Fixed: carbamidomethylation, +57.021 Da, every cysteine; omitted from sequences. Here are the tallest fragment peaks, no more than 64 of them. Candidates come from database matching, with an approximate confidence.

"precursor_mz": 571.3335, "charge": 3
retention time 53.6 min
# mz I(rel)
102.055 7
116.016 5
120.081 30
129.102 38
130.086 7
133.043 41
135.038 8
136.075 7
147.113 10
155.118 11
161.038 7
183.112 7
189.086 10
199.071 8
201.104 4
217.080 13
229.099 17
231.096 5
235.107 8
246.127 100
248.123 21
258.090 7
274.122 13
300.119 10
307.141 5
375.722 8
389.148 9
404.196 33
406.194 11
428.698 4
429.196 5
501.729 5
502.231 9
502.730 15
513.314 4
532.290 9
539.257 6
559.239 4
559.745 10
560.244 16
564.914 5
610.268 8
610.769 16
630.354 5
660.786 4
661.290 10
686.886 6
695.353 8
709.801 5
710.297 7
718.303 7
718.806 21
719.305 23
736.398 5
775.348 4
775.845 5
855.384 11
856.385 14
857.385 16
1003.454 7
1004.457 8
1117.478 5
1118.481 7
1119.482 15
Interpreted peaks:
ion	m/z
y1	147.113
y3^2	183.112
y11^2	630.354
y12^2	686.886
y1-H2O	129.102
y1-NH3	130.086
F immonium	120.081
Possible identities: {"[Acetyl]-ALILHATKTNKNAFK": "probable"}
Modified residues: acetylation on the N-terminus
Formula: C78H130N22O21
Calculated mass: 1710.9781 Da
Precursor mass error: +0.3 ppm
Matched intensity: 13%
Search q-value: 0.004
Another precursor seems to contribute: CLDTTDFCYKPCK [z=3] - b2 274.122, y2 307.141, b3 389.148, y3 404.196, y4 532.290, y5 695.353, y6 855.384, y8 1117.478

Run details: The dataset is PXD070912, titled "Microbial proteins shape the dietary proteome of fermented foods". The proteins underwent trypsin digestion. Acquisition details: instrument Orbitrap Exploris 480, fragmentation HCD.